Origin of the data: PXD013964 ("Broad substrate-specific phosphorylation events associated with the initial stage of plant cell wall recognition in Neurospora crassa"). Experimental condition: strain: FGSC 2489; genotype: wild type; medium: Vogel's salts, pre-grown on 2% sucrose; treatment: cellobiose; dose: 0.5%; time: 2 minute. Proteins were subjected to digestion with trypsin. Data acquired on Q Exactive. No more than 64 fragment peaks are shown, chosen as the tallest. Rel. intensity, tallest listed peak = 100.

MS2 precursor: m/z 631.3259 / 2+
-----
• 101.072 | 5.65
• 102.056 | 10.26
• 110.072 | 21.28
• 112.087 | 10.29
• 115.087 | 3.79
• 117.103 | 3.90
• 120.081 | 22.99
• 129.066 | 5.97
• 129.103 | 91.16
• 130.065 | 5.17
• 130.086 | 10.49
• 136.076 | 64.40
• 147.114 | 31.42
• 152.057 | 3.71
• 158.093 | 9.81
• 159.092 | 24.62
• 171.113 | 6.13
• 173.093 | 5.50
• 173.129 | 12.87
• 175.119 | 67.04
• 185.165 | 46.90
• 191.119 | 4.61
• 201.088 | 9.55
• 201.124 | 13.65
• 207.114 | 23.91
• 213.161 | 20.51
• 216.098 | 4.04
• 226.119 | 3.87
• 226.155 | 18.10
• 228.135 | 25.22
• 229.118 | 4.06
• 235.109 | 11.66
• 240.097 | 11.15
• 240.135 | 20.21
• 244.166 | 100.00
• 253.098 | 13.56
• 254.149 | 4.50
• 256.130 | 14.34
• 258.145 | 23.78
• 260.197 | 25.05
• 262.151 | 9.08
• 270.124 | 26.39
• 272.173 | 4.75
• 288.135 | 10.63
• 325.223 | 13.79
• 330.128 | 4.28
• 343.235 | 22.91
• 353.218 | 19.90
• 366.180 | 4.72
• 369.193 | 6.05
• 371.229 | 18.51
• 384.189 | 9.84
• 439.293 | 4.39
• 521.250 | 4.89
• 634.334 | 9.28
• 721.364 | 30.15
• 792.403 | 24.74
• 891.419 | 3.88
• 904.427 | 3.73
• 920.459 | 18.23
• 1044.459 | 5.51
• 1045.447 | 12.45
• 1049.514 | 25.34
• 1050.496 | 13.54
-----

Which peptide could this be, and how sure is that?
IVEQASLC[+57.0215]VSR (confidence 90%)

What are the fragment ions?
175.119: y1
185.165: a2
721.364: y6
1049.514: y9
792.403: y7
213.161: b2
920.459: y8
112.087: imm(R-17)
102.056: imm(E)
158.093: y1-17
634.334: y5
262.151: y2
101.072: imm(Q)
521.250: y4

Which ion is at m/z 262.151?
mz=262.151; ion=y2; description=the last 2 residues (SR), charge 1+

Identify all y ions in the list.
y1, y2, y4, y5, y6, y7, y8 and y9.

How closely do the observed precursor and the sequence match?
We calculate m/z 631.3321, so the error is -9.8 ppm.

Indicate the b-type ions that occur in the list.
b2.